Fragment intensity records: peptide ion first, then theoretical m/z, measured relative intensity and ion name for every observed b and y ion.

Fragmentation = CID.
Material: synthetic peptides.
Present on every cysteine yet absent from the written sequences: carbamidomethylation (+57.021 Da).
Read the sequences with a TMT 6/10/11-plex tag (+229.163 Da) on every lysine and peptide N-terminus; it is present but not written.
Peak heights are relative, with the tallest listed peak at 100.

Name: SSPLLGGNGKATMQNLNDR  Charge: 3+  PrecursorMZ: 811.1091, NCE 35
317.202 : 13 "b1"
404.234 : 26 "b2"
501.287 : 3 "b3"
517.273 : 6 "y4"
614.371 : 35 "b4"
631.316 : 13 "y5"
685.414 : 58 "b10++"
710.382 : 13 "y10++"
720.932 : 19 "b11++"
727.455 : 29 "b5"
738.893 : 16 "y11++"
759.374 : 16 "y6"
771.456 : 42 "b12++"
784.477 : 29 "b6"
795.915 : 45 "y12++"
824.425 : 10 "y13++"
836.976 : 19 "b13++"
841.498 : 10 "b7"
852.936 : 42 "y14++"
890.415 : 16 "y7"
901.006 : 16 "b14++"
909.478 : 29 "y15++"
955.541 : 13 "b8"
958.027 : 39 "b15++"
966.020 : 3 "y16++"
991.463 : 19 "y8"
1012.562 : 3 "b9"
1014.569 : 100 "b16++"
1058.062 : 45 "y18++"
1062.500 : 23 "y9"
1071.591 : 6 "b17++"
1129.104 : 52 "b18++"

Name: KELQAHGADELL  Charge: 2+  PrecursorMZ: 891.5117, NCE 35
583.358 : 20 "b6++"
587.428 : 3 "b1"
611.869 : 15 "b7++"
647.388 : 15 "b8++"
704.901 : 100 "b9++"
716.471 : 6 "b2"
754.373 : 8 "y7"
769.422 : 84 "b10++"
825.964 : 70 "b11++"
829.555 : 4 "b3"
957.613 : 15 "b4"
1028.651 : 15 "b5"
1066.553 : 3 "y10"
1165.709 : 9 "b6"
1195.595 : 1 "y11"

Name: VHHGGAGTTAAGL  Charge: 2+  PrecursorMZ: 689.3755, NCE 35
329.239 : 6 "b1"
331.198 : 3 "y4"
394.722 : 8 "b6++"
423.233 : 5 "b7++"
456.730 : 2 "y11++"
466.298 : 8 "b2"
473.756 : 5 "b8++"
524.280 : 24 "b9++"
525.260 : 4 "y12++"
533.293 : 8 "y6"
559.799 : 45 "b10++"
590.314 : 6 "y7"
595.317 : 100 "b11++"
603.356 : 21 "b3"
623.828 : 37 "b12++"
660.378 : 17 "b4"
661.352 : 12 "y8"
717.399 : 1 "b5"
718.373 : 2 "y9"
775.394 : 3 "y10"
788.436 : 8 "b6"
845.458 : 4 "b7"
912.453 : 9 "y11"
946.506 : 2 "b8"
1049.512 : 1 "y12"
1118.590 : 1 "b10"

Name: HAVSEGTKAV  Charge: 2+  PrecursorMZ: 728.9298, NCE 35
367.229 : 51 "b1"
438.266 : 51 "b2"
510.300 : 3 "y8++"
537.335 : 51 "b3"
546.381 : 11 "y3"
624.367 : 16 "b4"
634.872 : 100 "b8++"
647.429 : 12 "y4"
670.390 : 90 "b9++"
704.450 : 54 "y5"
753.409 : 24 "b5"
810.431 : 7 "b6"
833.493 : 21 "y6"
911.478 : 5 "b7"
920.525 : 94 "y7"
1019.593 : 61 "y8"
1090.631 : 80 "y9"

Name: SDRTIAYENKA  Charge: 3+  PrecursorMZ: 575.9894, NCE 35
281.182 : 2 "y3++"
294.669 : 14 "b3++"
317.202 : 2 "b1"
345.193 : 9 "b4++"
401.735 : 7 "b5++"
432.229 : 37 "b2"
437.253 : 21 "b6++"
447.313 : 19 "y2"
518.785 : 23 "b7++"
561.356 : 100 "y3"
569.819 : 16 "y8++"
583.306 : 40 "b8++"
640.328 : 14 "b9++"
647.869 : 70 "y9++"
690.398 : 33 "y4"
705.383 : 7 "y10++"
802.462 : 5 "b5"
853.462 : 23 "y5"
873.499 : 7 "b6"
924.499 : 16 "y6"
1036.562 : 5 "b7"
1037.583 : 9 "y7"
1138.631 : 7 "y8"
1165.605 : 5 "b8"

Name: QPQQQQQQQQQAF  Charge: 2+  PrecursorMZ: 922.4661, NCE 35
358.229 : 100 "b1"
365.182 : 20 "y3"
493.241 : 20 "y4"
583.340 : 30 "b3"
621.299 : 20 "y5"
711.399 : 40 "b4"
749.358 : 40 "y6"
877.416 : 40 "y7"
967.516 : 40 "b6"
1005.475 : 40 "y8"
1095.574 : 50 "b7"
1133.533 : 20 "y9"
1223.633 : 50 "b8"
1261.592 : 20 "y10"
1351.692 : 60 "b9"
1479.750 : 40 "b10"
1486.703 : 80 "y12"

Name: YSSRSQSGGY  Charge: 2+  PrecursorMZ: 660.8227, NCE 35
239.103 : 11 "y2"
296.124 : 5 "y3"
377.678 : 2 "y7++"
383.156 : 9 "y4"
393.234 : 22 "b1"
405.719 : 12 "b5++"
464.710 : 2 "y9++"
469.748 : 17 "b6++"
480.266 : 22 "b2"
511.215 : 3 "y5"
513.264 : 16 "b7++"
541.775 : 15 "b8++"
567.298 : 14 "b3"
570.286 : 100 "b9++"
598.247 : 6 "y6"
723.399 : 10 "b4"
754.348 : 7 "y7"
810.431 : 7 "b5"
841.380 : 15 "y8"
928.412 : 56 "y9"
938.489 : 4 "b6"
1025.521 : 2 "b7"
1082.543 : 1 "b8"
1139.564 : 2 "b9"